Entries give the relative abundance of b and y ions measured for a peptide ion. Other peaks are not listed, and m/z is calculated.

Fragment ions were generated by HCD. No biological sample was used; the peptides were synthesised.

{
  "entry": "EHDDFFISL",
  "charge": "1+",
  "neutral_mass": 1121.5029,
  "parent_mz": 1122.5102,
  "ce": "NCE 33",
  "m_z": [267.109, 382.136, 497.163, 644.231, 791.299, 904.384],
  "rel": [47, 22, 55, 92, 100, 44],
  "label": ["b2", "b3", "b4", "b5", "b6", "b7"]
}

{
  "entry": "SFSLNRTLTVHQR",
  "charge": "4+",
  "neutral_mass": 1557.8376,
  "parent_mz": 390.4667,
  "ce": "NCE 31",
  "m_z": [175.119, 220.622, 235.108, 270.156, 303.178, 320.680, 375.548, 377.222, 413.242, 440.236, 442.253, 460.253, 505.796, 539.305, 562.818, 619.360, 640.353, 662.876, 753.437, 854.484],
  "rel": [62, 55, 24, 10, 41, 8, 2, 2, 9, 100, 41, 2, 3, 36, 78, 36, 42, 43, 4, 4],
  "label": ["y1", "y3^2", "b2", "y4^2", "y2", "y5^2", "y9^3", "y6^2", "y10^3", "y3", "y11^3", "b8^2", "y8^2", "y4", "y9^2", "y10^2", "y5", "y11^2", "y6", "y7"]
}

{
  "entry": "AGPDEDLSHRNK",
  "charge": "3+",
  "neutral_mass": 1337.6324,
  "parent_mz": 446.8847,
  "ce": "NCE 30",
  "m_z": [129.066, 261.156, 277.662, 321.178, 377.720, 417.257, 435.233, 499.754, 539.749, 554.316, 557.268, 605.794, 634.305, 641.348, 754.432, 869.459, 998.501, 1113.528],
  "rel": [18, 3, 4, 5, 18, 7, 10, 26, 4, 12, 100, 56, 48, 16, 8, 7, 5, 3],
  "label": ["b2", "y2", "y4^2", "y5^2", "y6^2", "y3", "y7^2", "y8^2", "b10^2", "y4", "y9^2", "y10^2", "y11^2", "y5", "y6", "y7", "y8", "y9"]
}

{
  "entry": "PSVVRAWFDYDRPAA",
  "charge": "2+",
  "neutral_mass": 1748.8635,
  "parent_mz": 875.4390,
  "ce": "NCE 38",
  "m_z": [185.092, 258.145, 284.160, 383.229, 414.246, 529.273, 529.775, 539.330, 610.367, 692.336, 733.862, 746.870, 796.446, 807.363, 826.913, 830.915, 943.515, 954.432, 1058.542, 1140.511, 1211.548, 1336.632],
  "rel": [46, 45, 47, 12, 80, 5, 12, 24, 5, 99, 5, 42, 7, 12, 4, 10, 11, 24, 100, 26, 33, 46],
  "label": ["b2", "y3", "b3", "b4", "y4", "y5", "b9^2", "b5", "b6", "y6", "y12^2", "b12^2", "b7", "y7", "y14^2", "b14^2", "b8", "y8", "b9", "y9", "y10", "b11"]
}

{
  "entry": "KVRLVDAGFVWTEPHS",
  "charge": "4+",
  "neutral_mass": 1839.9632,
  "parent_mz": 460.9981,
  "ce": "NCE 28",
  "m_z": [106.050, 243.109, 285.630, 340.162, 356.229, 378.669, 391.748, 420.259, 424.580, 469.204, 493.793, 543.327, 570.252, 596.424, 636.367, 711.451, 756.331, 782.488, 839.510, 986.578, 1085.647],
  "rel": [5, 14, 4, 61, 2, 12, 2, 21, 2, 9, 100, 50, 55, 3, 2, 3, 23, 3, 13, 17, 2],
  "label": ["y1", "y2", "y5^2", "y3", "b6^2", "y6^2", "b7^2", "b8^2", "b11^3", "y4", "b9^2", "b10^2", "y5", "b5", "b11^2", "b6", "y6", "b7", "b8", "b9", "b10"]
}